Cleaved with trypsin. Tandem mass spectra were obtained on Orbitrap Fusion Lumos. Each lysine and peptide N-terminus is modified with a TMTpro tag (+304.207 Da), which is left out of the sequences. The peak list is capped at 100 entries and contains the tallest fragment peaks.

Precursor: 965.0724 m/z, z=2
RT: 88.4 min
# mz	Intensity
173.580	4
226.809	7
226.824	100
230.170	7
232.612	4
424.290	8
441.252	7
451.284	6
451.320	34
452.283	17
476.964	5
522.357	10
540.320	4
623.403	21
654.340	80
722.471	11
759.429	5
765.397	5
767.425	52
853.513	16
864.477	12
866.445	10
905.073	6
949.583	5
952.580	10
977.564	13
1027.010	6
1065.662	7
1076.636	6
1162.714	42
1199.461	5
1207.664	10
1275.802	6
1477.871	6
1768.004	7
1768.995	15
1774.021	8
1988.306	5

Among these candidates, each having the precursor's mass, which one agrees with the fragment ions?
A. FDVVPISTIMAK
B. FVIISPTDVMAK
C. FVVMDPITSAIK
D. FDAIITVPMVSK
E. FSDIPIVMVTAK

Selected: E, FSDIPIVMVTAK. The matched b and y ions number 4 for A, 4 for B, 5 for C, 3 for D and 17 for E.

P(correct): 0.99
Assignments: a1 = 424.290; internal PIVM = 441.252; y1 = 451.320; b1 = 452.283; y2 = 522.357; internal PIVMV = 540.320; y3 = 623.403; b3 = 654.340; y4 = 722.471; b4 = 767.425; y5 = 853.513; b5 = 864.477; y6 = 952.580; b6 = 977.564; y7 = 1065.662; b7 = 1076.636; y8 = 1162.714; b8 = 1207.664; y9 = 1275.802; y11 = 1477.871